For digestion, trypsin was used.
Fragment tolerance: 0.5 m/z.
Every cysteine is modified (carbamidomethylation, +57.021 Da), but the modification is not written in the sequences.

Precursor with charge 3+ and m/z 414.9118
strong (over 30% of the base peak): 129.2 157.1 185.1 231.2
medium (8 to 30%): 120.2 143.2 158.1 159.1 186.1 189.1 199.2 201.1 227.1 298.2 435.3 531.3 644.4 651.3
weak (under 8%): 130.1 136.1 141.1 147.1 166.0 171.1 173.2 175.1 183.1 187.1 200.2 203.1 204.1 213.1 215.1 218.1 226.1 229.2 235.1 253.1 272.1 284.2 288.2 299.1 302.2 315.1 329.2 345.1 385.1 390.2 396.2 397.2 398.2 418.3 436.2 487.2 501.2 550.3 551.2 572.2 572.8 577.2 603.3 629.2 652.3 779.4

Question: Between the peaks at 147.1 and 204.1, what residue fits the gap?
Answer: Here the gap is 57.0, a match for glycine (G) with its residue mass of 57.0.

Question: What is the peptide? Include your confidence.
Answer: VGLGTWKSPLGK
Chance of being right: 99%

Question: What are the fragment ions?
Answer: 157.1: b2, 129.2: a2 or y1-H2O, 159.1: immonium W, 204.1: y2, 147.1: y1, 501.2: y5

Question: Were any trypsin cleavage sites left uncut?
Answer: Missed sites: 1, after K7.

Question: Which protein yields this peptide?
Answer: Aldo-keto reductase family 1 member B10 (AKR1B10, O60218), residues 16 to 27.